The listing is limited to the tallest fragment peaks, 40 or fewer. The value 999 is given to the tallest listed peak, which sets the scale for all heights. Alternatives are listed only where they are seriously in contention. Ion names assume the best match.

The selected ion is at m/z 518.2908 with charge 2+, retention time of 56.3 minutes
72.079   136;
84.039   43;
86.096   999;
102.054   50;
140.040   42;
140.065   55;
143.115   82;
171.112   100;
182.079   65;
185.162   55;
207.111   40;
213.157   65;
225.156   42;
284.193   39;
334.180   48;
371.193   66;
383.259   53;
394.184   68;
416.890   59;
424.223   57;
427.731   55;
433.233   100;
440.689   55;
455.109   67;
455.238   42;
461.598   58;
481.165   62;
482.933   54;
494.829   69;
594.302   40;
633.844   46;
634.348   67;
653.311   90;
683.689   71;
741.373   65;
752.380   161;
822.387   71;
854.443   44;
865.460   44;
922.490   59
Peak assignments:
653.311: y5
752.380: y6
865.460: y7
433.233: y7(2+)
922.490: y8
171.112: b2
284.193: b3
383.259: b4
424.223: y7-H2O(2+)
143.115: a2
213.157: int. IV
72.079: imm. V
86.096: imm. L/I
102.054: imm. E
ID: LGIVDVEYK
Confidence: 0.95
Also possible: n/a
Mods: none | Share of listed intensity explained: 58% | Cleavages seen: 4 of 8 | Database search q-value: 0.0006 | Source protein: Expansin-like A1 (L484_014354, W9RTP1) | Residues: 127-135 | Observed mass: 1034.567 Da

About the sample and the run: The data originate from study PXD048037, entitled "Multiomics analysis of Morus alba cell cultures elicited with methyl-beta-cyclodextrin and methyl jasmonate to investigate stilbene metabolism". organism=Morus alba. Sample details: material: suspension culture cells; extract: total protein, phenol extraction, tryptic digest. Enzyme: trypsin. Which instrument and fragmentation? 6550 iFunnel Q-TOF LC/MS and CID.